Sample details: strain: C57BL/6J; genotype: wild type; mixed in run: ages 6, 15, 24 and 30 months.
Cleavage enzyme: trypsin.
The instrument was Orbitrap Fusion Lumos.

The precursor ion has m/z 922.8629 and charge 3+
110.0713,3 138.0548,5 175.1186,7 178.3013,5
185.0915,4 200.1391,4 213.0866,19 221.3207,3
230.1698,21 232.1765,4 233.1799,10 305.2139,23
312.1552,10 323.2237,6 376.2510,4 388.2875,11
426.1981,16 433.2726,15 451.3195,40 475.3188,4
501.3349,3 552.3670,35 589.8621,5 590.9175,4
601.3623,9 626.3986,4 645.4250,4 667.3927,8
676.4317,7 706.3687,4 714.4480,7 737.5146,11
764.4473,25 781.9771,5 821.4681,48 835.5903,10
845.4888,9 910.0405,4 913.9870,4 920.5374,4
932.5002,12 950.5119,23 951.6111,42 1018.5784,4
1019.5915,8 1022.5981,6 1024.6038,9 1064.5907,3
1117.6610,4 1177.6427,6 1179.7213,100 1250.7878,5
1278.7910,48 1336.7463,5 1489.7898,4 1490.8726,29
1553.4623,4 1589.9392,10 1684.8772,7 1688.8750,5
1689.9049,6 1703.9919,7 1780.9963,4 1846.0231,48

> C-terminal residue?
Lysine, i.e. K.

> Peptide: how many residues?
Residue count: 17.

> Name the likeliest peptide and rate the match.
(+304.21)-K(+304.21)VDIDVPDVNIEGPDTK(+304.21)
ID confidence: very strong

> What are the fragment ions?
ion	m/z
int PD-CO	185.0915
int PD	213.0866
whole tag	305.2139
int DVP	312.1552
int PDVN	426.1981
y(1)	451.3195
y(2)	552.3670
y(3)	667.3927
b(1)	737.5146
y(4)	764.4473
y(5)	821.4681
y(6)-H2O	932.5002
y(6)	950.5119
b(3)	951.6111
y(8)	1177.6427
b(5)	1179.7213
a(6)	1250.7878
b(6)	1278.7910
b(8)	1490.8726
b(9)	1589.9392
y(13)-H2O	1684.8772
b(10)	1703.9919

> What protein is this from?
AHNAK nucleoprotein (Ahnak, E9Q616), residues 1538 to 1554.

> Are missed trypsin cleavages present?
Yes: after K1 (1 in all).